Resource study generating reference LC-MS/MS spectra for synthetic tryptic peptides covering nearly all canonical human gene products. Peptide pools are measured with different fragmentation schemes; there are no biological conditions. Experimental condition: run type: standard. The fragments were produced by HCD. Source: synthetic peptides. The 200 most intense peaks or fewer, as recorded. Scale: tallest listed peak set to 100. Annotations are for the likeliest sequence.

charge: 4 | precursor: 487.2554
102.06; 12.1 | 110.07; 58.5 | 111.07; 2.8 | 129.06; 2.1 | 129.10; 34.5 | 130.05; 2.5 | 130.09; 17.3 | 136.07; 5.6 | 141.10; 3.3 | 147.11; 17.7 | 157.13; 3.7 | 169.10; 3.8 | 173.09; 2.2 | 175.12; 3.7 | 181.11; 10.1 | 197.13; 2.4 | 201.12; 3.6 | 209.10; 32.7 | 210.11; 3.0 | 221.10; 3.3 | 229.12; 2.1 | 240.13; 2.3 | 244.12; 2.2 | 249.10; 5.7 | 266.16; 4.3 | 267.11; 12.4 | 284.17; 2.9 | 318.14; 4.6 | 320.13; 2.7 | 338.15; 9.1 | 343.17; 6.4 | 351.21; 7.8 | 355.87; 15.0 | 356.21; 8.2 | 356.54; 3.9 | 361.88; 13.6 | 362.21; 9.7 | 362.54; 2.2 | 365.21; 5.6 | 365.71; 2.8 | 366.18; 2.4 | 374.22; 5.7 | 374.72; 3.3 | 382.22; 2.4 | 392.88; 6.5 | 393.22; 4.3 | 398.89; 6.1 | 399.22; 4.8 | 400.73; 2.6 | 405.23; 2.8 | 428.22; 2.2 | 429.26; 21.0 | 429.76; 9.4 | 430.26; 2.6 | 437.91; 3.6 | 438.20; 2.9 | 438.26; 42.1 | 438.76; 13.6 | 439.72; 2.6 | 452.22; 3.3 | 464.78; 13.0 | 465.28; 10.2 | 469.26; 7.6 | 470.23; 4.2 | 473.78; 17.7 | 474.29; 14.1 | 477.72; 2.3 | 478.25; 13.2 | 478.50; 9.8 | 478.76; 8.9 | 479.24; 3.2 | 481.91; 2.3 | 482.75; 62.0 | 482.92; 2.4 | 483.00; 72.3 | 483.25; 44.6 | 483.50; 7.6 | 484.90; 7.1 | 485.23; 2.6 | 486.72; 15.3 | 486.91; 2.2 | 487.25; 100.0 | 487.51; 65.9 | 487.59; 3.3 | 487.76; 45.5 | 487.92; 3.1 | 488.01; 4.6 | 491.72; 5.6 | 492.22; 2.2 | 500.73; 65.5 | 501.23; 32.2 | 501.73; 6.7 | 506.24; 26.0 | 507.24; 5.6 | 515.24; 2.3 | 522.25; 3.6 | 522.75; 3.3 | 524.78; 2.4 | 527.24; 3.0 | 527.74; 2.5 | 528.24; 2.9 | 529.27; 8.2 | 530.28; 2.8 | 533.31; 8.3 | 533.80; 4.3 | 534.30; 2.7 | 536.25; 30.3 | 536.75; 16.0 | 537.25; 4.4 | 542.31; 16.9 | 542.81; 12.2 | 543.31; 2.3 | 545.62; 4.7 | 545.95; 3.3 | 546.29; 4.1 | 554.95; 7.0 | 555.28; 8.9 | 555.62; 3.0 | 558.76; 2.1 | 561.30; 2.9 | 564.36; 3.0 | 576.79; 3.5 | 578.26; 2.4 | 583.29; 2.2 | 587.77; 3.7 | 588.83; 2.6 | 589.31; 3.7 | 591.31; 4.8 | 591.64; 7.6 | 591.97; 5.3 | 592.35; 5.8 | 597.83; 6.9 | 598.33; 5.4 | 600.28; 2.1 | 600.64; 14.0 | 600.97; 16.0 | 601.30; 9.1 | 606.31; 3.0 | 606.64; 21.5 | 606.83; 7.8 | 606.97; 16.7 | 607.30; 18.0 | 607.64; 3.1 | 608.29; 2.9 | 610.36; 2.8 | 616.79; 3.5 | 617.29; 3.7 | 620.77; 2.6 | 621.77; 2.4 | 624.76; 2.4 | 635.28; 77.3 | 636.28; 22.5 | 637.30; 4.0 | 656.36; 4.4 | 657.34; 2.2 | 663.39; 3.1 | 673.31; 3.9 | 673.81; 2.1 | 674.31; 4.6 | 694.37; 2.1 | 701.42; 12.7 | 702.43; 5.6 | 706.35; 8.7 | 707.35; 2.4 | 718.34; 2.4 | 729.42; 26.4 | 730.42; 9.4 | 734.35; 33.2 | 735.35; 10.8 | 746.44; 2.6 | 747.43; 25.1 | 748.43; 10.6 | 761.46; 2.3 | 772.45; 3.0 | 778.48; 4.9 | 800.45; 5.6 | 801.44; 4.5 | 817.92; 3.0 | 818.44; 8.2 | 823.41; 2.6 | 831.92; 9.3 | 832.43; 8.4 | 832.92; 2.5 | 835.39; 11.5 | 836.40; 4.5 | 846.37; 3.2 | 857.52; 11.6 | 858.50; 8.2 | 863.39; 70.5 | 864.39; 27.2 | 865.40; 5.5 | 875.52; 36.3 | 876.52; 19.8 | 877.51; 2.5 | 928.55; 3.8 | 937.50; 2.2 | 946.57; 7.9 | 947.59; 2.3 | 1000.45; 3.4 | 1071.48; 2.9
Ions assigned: {"147.11": "y1", "284.17": "y2", "875.52": "y8", "438.26": "y8^2+", "473.78": "y9^2+", "542.31": "y10^2+", "361.88": "y10^3+", "606.83": "y11^2+", "656.36": "y12^2+", "437.91": "y12^3+", "343.17": "b3", "506.24": "b4", "635.28": "b5", "318.14": "b5^2+", "734.35": "b6", "863.39": "b7", "1000.45": "b8", "500.73": "b8^2+", "1071.48": "b9", "536.25": "b9^2+", "484.90": "b13^3+", "831.92": "b15^2+", "554.95": "b15^3+", "600.64": "b16^3+", "129.10": "y1-H2O", "130.09": "y1-NH3", "266.16": "y2-H2O", "533.80": "y10-NH3^2+", "597.83": "y11-H2O^2+", "491.72": "b8-H2O^2+", "527.24": "b9-H2O^2+", "527.74": "b9-NH3^2+", "718.34": "b13-NH3^2+", "823.41": "b15-NH3^2+", "706.35": "a6", "835.39": "a7", "482.75": "prec-H2O^4+", "483.00": "prec-NH3^4+", "487.25": "prec^4+", "129.06": "internal AG", "141.10": "internal AP-CO", "169.10": "internal AP", "181.11": "internal HA-CO", "201.12": "internal EV-CO", "209.10": "internal HA", "229.12": "internal EV", "240.13": "internal APA", "249.10": "internal EH-H2O", "267.11": "internal EH", "320.13": "internal EHA-H2O", "338.15": "internal EHA", "366.18": "internal VEH", "382.22": "internal PAGR", "592.35": "internal PAGRPI", "102.06": "immonium E", "110.07": "immonium H", "136.07": "immonium Y", "111.07": "immonium H M+1", "210.11": "internal HA M+1", "362.21": "y10^3+ M+1", "362.54": "y10^3+ M+2", "438.76": "y8^2+ M+1", "474.29": "y9^2+ M+1", "483.25": "prec-NH3^4+ M+1", "483.50": "prec-NH3^4+ M+2", "487.51": "prec^4+ M+1", "487.76": "prec^4+ M+2", "488.01": "prec^4+ M+3", "501.23": "b8^2+ M+1", "501.73": "b8^2+ M+2", "507.24": "b4 M+1", "528.24": "b9-NH3^2+ M+1", "534.30": "y10-NH3^2+ M+1", "536.75": "b9^2+ M+1", "537.25": "b9^2+ M+2", "542.81": "y10^2+ M+1", "555.28": "b15^3+ M+1", "555.62": "b15^3+ M+2", "598.33": "y11-H2O^2+ M+1", "600.97": "b16^3+ M+1", "636.28": "b5 M+1", "735.35": "b6 M+1", "832.43": "b15^2+ M+1", "832.92": "b15^2+ M+2", "836.40": "a7 M+1", "864.39": "b7 M+1", "865.40": "b7 M+2", "876.52": "y8 M+1"}
Proposed sequence: REGYEVEHAPAGRPIHK (confident, 99%)
Mods: none
Formula: C85H132N28O25
Monoisotopic mass: 1944.9918 Da
Mass error: +0.3 ppm
Explained intensity: 70%
Measured neutral mass: 1944.992 Da